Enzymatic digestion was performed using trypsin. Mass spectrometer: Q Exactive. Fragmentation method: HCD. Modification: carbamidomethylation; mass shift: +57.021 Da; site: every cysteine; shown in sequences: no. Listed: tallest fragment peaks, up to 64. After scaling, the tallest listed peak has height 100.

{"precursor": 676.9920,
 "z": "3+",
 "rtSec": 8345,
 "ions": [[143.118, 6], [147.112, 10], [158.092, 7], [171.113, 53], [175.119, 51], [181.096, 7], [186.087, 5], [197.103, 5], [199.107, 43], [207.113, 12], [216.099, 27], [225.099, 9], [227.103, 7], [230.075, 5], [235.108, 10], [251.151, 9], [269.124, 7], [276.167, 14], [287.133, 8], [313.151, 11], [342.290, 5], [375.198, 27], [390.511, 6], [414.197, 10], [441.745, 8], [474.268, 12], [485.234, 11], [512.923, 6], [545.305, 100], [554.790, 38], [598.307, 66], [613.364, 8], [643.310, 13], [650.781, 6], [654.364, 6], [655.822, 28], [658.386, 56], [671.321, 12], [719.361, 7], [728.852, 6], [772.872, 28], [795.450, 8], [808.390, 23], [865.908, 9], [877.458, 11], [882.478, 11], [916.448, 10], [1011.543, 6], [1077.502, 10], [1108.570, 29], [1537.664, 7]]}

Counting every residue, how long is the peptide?
It has 19 residues.

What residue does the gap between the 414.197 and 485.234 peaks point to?
The gap amounts to 71.037; the matching residue is alanine (A) at residue mass 71.037.

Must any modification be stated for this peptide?
Modifications to report: none.

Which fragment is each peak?
158.092 is y1-NH3; 171.113 is a2; 175.119 is y1; 181.096 is b2-H2O; 186.087 is internal NA; 197.103 is internal SH-CO; 199.107 is b2; 207.113 is internal SF-CO; 216.099 is internal TN; 225.099 is internal SH; 227.103 is internal PE; 235.108 is internal SF; 251.151 is internal HI; 287.133 is y2-NH3; 313.151 is internal PTN; 375.198 is y3; 414.197 is b4; 441.745 is y8^2; 474.268 is y4; 485.234 is b5; 545.305 is y5; 554.790 is y10^2; 598.307 is y11^2; 643.310 is y18^3; 655.822 is y12^2; 658.386 is y6; 671.321 is precursor-NH3^3; 772.872 is y14^2; 795.450 is y7; 808.390 is y15^2; 882.478 is y8; 1108.570 is y10

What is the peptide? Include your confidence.
TPTNASFDSPESHIAVAER (high)